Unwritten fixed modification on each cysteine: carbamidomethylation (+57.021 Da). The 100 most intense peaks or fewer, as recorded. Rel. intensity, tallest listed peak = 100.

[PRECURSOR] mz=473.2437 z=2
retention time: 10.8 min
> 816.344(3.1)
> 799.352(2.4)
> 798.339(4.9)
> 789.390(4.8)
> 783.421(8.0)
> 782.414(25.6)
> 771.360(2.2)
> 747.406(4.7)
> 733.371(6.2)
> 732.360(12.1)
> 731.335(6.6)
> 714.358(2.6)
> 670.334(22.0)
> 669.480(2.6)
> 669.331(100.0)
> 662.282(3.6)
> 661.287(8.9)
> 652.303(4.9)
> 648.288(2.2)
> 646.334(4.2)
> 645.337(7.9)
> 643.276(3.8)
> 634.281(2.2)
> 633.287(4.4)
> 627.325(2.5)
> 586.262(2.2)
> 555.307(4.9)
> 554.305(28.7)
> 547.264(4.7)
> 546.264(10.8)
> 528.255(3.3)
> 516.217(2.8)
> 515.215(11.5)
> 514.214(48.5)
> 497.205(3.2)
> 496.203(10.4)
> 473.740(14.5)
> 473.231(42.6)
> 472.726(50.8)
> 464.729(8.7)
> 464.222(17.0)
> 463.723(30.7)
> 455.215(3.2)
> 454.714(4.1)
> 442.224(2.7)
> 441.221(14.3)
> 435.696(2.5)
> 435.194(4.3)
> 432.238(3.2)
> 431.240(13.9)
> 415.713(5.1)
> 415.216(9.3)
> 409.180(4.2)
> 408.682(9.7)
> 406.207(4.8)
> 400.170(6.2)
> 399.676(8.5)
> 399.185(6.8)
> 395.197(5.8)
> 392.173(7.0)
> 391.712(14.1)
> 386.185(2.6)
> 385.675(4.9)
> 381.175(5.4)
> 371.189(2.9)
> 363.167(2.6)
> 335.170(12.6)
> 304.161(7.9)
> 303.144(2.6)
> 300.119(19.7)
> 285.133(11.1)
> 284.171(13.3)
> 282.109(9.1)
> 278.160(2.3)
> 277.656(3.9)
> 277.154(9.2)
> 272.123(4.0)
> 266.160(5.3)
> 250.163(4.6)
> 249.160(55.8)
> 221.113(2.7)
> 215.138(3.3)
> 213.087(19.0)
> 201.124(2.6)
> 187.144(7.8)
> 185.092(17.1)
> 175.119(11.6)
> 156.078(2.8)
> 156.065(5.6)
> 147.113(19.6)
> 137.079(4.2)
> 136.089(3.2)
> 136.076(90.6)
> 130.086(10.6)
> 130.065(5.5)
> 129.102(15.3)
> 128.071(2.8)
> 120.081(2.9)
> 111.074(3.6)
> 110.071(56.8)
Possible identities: {"YLDLHER": "99%"}
Modified residues: none | Formula: C42H64N12O13 | Calculated monoisotopic mass: 944.4716 Da | Precursor mass error: +1.3 ppm | Explained intensity: 43% | Cleavages seen: 6 of 6 | Observed mass: 944.473 Da | Order not fixed by the main ion series: none
Marked peaks:
mz,ion
669.33,y5+
136.08,imm Y
110.07,imm H
249.16,a2+
554.31,y4+
782.41,y6+
670.33,y5+ isotope
441.22,y3+
391.71,y6++
335.17,y5++
175.12,y1+
277.15,b2+
783.42,y6+ isotope
304.16,y2+
555.31,y4+ isotope
652.30,y5-NH3+
250.16,a2+ isotope
137.08,imm Y isotope
111.07,imm H isotope
442.22,y3+ isotope
386.19,b6++
278.16,b2+ isotope
771.36,b6+

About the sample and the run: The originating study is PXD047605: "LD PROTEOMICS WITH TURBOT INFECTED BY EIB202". The analysed material came from Scophthalmus maximus. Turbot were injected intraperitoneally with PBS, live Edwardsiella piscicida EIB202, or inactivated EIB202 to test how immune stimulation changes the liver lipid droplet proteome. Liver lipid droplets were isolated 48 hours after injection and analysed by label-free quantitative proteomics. Conditions of this sample: material: liver lipid droplets; time: 48 hours post-injection; treatment: PBS injection (control). The protease used was trypsin. Fragmentation by HCD; spectra measured on Q Exactive HF.